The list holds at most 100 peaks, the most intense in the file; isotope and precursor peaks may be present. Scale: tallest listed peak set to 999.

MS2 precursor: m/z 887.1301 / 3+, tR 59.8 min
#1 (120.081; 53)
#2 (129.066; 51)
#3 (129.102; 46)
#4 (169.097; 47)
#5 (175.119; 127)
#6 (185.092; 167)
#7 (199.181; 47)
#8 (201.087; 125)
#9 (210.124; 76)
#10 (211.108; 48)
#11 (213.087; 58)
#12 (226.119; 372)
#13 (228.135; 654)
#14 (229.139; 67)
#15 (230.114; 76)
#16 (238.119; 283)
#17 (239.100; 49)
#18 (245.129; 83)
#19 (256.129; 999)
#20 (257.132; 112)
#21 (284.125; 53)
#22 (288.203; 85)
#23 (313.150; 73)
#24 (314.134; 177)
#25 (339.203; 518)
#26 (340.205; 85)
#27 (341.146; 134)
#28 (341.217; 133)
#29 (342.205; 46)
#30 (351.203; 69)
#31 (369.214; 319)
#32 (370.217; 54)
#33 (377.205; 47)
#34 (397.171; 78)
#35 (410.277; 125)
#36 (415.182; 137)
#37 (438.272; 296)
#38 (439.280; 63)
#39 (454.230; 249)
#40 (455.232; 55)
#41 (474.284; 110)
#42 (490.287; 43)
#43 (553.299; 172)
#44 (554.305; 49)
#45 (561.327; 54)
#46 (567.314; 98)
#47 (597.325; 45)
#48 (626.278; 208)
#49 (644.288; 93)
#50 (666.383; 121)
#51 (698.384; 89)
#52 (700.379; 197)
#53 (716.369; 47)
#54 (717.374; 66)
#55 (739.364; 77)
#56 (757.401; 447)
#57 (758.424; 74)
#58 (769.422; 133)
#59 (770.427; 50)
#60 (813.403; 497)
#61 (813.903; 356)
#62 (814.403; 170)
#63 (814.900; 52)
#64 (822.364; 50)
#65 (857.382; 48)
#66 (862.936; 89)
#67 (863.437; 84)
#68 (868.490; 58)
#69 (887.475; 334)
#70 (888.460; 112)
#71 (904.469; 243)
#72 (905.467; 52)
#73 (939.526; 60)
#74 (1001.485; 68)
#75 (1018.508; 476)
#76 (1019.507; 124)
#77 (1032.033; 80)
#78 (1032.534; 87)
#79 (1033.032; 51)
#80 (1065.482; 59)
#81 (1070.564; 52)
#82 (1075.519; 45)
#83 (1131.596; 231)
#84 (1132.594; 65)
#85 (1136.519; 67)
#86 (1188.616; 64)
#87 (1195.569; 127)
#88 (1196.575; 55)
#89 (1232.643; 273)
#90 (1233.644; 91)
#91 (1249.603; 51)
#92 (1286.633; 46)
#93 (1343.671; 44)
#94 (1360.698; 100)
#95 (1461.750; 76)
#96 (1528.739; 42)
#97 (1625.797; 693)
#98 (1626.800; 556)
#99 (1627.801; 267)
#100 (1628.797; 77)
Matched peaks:
ion	m/z
y3	377.205
y4	490.287
y5	561.327
y6	698.384
y7	769.422
y8	868.490
y9	939.526
y10	1070.564
y12	1286.633
y16	1528.739
y17	1625.797
y17²⁺	813.403
y18²⁺	862.936
y21²⁺	1032.033
b2	256.129
b3	369.214
b5	597.325
y1-H2O	129.102
b2-H2O	238.119
b2-NH3	239.100
b3-H2O	351.203
a1	129.066
a2	228.135
a3	341.217
int(PQL)	339.203
int(DPQ)	341.146
int(LLD)	342.205
int(PQLV)	438.272
int(LDPQ)	454.230
a2 isotope	229.139
b2 isotope	257.132
int(PQL) isotope	340.205
b3 isotope	370.217
int(LDPQ) isotope	455.232
y7 isotope	770.427
y17²⁺ isotope	813.903
y17²⁺ 2nd isotope	814.403
y17²⁺ 3rd isotope	814.900
y18²⁺ isotope	863.437
y21²⁺ isotope	1032.534
y21²⁺ 2nd isotope	1033.032
y17 isotope	1626.800
y17 2nd isotope	1627.801
y17 3rd isotope	1628.797
Sequences that fit:
1. (+42.01)-NVLLDPQLVPGGGASEMAVAHALTEK (prob. 0.75)

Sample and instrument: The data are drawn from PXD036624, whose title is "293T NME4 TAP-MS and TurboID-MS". Source organism: Homo sapiens. The sample was digested using trypsin. The measurements used Q Exactive HF as the mass spectrometer and HCD for fragmentation.